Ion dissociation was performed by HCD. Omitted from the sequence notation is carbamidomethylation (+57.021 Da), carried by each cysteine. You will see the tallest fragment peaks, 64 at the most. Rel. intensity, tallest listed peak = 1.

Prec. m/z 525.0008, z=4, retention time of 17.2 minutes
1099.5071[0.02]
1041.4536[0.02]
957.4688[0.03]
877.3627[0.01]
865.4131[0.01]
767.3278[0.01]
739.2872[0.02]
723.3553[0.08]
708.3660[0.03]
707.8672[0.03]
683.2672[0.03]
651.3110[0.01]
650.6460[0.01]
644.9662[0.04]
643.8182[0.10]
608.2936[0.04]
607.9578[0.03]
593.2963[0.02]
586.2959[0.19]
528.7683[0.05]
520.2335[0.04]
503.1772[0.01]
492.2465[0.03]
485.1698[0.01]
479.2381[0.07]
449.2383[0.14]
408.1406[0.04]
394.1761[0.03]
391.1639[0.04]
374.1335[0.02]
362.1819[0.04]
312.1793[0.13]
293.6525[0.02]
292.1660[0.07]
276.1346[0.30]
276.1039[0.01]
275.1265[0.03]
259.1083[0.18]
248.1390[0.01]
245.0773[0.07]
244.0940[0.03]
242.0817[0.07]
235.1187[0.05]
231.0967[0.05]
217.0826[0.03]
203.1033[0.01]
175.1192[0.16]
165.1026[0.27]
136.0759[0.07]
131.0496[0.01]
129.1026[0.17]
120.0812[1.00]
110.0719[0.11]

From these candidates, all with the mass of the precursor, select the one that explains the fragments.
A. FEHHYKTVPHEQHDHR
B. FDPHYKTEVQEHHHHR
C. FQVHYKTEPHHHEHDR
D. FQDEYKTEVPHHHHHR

Result: D, FQDEYKTEVPHHHHHR.

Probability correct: 0.99
Assignments: y1 = 175.12 | y2 = 312.18 | y3 = 449.24 | y4 = 586.30 | y4^2 = 293.65 | y5 = 723.36 | y5^2 = 362.18 | y7 = 957.47 | y7^2 = 479.24 | y8^2 = 528.77 | y9^2 = 593.30 | y10^2 = 643.82 | y11^2 = 707.87 | y14^3 = 607.96 | y15^3 = 650.65 | b2 = 276.13 | b3 = 391.16 | b5 = 683.27 | b8 = 1041.45 | b2-NH3 = 259.11 | b3-NH3 = 374.13 | b4-NH3 = 503.18 | a2 = 248.14 | internal TE-CO = 203.10 | internal DE-CO = 217.08 | internal TE = 231.10 | internal PH = 235.12 | internal QD = 244.09 | internal DE = 245.08 | internal HH = 275.13 | internal YK = 292.17 | internal DEY = 408.14 | imm. H = 110.07 | imm. F = 120.08 | imm. Y = 136.08 | y14^3 isotope = 608.29 | y11^2 isotope = 708.37